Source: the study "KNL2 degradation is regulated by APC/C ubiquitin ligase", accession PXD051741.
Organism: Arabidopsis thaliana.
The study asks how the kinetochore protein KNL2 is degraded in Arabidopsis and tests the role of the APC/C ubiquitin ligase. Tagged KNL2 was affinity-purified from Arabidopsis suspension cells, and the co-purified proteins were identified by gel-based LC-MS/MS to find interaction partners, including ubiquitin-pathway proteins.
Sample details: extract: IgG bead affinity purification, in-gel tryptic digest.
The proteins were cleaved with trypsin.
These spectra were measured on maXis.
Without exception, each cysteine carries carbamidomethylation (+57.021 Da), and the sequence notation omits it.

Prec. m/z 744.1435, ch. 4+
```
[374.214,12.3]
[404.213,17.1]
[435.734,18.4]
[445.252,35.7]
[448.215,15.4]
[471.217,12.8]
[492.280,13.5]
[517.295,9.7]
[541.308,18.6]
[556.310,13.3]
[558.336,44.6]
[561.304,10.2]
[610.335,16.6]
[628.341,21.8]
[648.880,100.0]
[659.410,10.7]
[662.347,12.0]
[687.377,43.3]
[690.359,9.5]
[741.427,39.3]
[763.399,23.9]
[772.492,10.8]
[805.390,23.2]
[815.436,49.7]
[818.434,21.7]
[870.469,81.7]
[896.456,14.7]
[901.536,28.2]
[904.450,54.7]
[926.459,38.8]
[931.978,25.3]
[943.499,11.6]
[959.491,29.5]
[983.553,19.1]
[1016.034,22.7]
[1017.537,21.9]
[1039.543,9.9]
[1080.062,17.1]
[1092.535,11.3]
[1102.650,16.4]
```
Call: RAEALSLELQAAQAHVDNLQQELAQAR
Posterior probability: 99%
Modifications: none
Theoretical neutral mass: 2972.5428 Da
Explained intensity: 55%
Bond coverage: 14 of 26
Observed mass: 2972.545 Da
Residues the ladder does not order: R1-L5, A12-N18, Q25-R27
Identified fragments:
```
[374.214,12.3] (y(3))
[404.213,17.1] (none)
[435.734,18.4] (b(8)^2)
[445.252,35.7] (y(4))
[448.215,15.4] (none)
[471.217,12.8] (none)
[492.280,13.5] (b(9)^2)
[517.295,9.7] (none)
[541.308,18.6] (b(5))
[556.310,13.3] (b(10)^2)
[558.336,44.6] (y(5))
[561.304,10.2] (none)
[610.335,16.6] (b(6)-H2O)
[628.341,21.8] (b(6))
[648.880,100.0] (none)
[659.410,10.7] (none)
[662.347,12.0] (none)
[687.377,43.3] (y(6))
[690.359,9.5] (none)
[741.427,39.3] (b(7))
[763.399,23.9] (none)
[772.492,10.8] (none)
[805.390,23.2] (none)
[815.436,49.7] (y(7))
[818.434,21.7] (none)
[870.469,81.7] (b(8))
[896.456,14.7] (y(16)^2)
[901.536,28.2] (none)
[904.450,54.7] (none)
[926.459,38.8] (none)
[931.978,25.3] (y(17)^2)
[943.499,11.6] (y(8))
[959.491,29.5] (b(18)^2)
[983.553,19.1] (b(9))
[1016.034,22.7] (b(19)^2)
[1017.537,21.9] (none)
[1039.543,9.9] (y(9)-NH3)
[1080.062,17.1] (b(20)^2)
[1092.535,11.3] (none)
[1102.650,16.4] (none)
```
Likely also present: TSPNALELLQLSAK, charge 2, m/z 742.92; its peaks: b(5) 471.217, y(6) 659.410, y(7) 772.492, y(8) 901.536